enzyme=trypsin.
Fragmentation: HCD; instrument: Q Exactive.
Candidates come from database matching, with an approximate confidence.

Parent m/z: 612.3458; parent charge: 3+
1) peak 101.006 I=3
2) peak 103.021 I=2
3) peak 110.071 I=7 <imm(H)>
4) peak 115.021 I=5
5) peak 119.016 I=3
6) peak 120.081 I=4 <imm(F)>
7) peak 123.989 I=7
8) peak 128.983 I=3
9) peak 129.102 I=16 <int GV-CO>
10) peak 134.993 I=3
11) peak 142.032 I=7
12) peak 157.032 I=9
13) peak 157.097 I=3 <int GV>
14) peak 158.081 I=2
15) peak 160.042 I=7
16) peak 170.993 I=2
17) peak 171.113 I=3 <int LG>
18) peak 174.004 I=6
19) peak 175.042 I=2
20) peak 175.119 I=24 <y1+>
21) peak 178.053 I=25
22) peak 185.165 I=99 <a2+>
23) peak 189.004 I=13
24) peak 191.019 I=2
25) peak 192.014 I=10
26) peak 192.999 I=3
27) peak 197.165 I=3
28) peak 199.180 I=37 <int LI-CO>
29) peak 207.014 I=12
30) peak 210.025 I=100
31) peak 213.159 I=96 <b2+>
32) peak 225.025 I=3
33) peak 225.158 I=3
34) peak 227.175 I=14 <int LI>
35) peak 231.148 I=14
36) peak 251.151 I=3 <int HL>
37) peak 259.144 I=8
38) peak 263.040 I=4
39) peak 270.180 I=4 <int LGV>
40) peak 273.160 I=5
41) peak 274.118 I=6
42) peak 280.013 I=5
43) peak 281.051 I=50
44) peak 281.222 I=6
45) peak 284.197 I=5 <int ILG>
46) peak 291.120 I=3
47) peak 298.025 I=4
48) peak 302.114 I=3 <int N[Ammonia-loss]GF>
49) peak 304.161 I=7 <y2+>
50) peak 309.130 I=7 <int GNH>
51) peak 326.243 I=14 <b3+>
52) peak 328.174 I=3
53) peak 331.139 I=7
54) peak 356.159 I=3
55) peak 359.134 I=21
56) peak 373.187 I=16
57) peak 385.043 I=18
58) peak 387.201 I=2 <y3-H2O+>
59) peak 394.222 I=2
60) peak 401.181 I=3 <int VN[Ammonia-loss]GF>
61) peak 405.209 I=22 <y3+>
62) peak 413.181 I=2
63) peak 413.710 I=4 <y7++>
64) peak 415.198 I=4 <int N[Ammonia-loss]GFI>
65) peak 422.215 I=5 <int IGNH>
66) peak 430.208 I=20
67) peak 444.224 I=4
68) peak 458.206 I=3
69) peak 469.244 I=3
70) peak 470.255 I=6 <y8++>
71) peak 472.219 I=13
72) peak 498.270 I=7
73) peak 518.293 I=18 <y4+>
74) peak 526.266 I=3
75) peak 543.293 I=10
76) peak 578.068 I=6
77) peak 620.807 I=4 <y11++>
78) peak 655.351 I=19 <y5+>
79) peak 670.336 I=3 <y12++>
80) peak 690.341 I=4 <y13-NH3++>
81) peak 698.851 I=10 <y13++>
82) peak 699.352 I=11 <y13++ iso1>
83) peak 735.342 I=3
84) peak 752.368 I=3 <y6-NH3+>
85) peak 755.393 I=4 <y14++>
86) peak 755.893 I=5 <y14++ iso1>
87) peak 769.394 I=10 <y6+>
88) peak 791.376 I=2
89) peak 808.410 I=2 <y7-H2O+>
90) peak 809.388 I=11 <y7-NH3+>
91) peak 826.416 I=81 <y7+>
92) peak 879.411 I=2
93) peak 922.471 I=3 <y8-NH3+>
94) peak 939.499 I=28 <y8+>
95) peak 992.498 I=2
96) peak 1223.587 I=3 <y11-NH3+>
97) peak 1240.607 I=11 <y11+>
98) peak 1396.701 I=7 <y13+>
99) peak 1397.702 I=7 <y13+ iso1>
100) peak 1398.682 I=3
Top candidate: VLILGVN[Ammonia-loss]GFIGNHLTER (70%); or none of these (30%)